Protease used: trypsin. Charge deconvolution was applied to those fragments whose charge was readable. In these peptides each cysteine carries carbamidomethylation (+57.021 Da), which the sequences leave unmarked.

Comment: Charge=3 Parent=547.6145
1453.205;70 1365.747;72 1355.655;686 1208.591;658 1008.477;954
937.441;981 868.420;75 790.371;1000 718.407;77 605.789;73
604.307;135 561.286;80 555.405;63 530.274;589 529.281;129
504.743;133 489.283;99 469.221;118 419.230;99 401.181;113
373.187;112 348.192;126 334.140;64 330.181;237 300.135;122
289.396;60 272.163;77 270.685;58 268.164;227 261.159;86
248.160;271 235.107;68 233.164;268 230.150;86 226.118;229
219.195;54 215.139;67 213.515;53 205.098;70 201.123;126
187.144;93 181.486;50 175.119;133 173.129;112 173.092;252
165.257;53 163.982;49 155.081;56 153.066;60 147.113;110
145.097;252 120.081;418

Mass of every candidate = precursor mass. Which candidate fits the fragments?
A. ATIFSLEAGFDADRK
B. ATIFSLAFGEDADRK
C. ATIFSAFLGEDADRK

B - ATIFSLAFGEDADRK. The counts of b and y ions that match are 9 for A, 12 for B and 8 for C.

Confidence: 0.99
Fragment matches:
* 147.113 = y1
* 489.283 = y4
* 604.307 = y5
* 790.371 = y7
* 937.441 = y8
* 469.221 = y8(2+)
* 1008.477 = y9
* 504.743 = y9(2+)
* 561.286 = y10(2+)
* 1208.591 = y11
* 1355.655 = y12
* 173.092 = b2
* 155.081 = b2-H2O
* 268.164 = b3-H2O
* 145.097 = a2
* 173.129 = internal-SL-CO
* 187.144 = internal-TI-CO
* 201.123 = internal-SL
* 205.098 = internal-FG
* 215.139 = internal-TI
* 233.164 = internal-IF-CO
* 235.107 = internal-FS
* 261.159 = internal-IF
* 272.163 = internal-SLA
* 330.181 = internal-IFS-H2O
* 334.140 = internal-FGE
* 348.192 = internal-IFS
* 419.230 = internal-FSLA
* 120.081 = F immonium